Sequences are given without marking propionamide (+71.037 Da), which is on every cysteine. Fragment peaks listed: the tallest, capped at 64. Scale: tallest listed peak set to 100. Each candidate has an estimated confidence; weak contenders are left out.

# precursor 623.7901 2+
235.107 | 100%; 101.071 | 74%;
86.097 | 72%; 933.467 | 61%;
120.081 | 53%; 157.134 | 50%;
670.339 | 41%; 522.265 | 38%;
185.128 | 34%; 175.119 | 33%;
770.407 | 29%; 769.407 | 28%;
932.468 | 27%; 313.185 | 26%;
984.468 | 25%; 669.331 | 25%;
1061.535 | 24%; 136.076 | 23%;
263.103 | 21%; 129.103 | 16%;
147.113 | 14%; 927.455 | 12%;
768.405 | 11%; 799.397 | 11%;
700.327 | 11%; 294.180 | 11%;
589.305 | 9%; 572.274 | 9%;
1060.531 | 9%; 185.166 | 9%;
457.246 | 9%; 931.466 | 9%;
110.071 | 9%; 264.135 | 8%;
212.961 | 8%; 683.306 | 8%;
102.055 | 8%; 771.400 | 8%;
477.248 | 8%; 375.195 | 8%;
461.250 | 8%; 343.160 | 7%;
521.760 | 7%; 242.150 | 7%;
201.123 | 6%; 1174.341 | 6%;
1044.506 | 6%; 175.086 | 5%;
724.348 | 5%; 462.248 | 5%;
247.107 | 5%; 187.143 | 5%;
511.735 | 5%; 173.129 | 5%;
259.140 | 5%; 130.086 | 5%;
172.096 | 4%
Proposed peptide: DFGGAVQDYFK 99%
Formula: C58H79N13O18; Backbone bonds with an ion: 8 of 10; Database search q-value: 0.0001; Source protein: tRNA (guanine(6)-N(2))-methyltransferase THUMP3 (THUMPD3, Q2T9W2); Protein positions: 249-259; Observed mass: 1245.566 Da; Residues the ladder does not order: D1-F2, G4-A5
Ions assigned:
101.07	imm(Q)
120.08	imm(F)
129.10	y1-H2O
130.09	y1-NH3
136.08	imm(Y)
147.11	y1
235.11	a2
263.10	b2
294.18	y2
343.16	int VQD
457.25	y3
572.27	y4
683.31	y5-NH3
700.33	y5
799.40	y6
927.46	y8
984.47	y9
Likely interfering peptide: ALQYVFFAER, charge 2, m/z 622.33; its peaks: y1 175.12, b2 185.13, b3 313.19, y3 375.20, y4 522.27, y5 669.33, y6 768.41, y7 931.47

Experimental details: The sample derives from Bos taurus. The study asks why Holstein dairy cows with high milk urea concentrations have lower renal clearance of urea, uric acid and creatinine. It compares renal clearance and the kidney cortex and medulla proteome of 9 high-milk-urea cows with 9 low-milk-urea cows kept on the same diet. Sample details: strain: German Holstein; material: kidney cortex and medulla; medium: total mixed ration, 15% crude protein. Protease for the digest: trypsin. Tandem mass spectra were obtained on Q Exactive HF.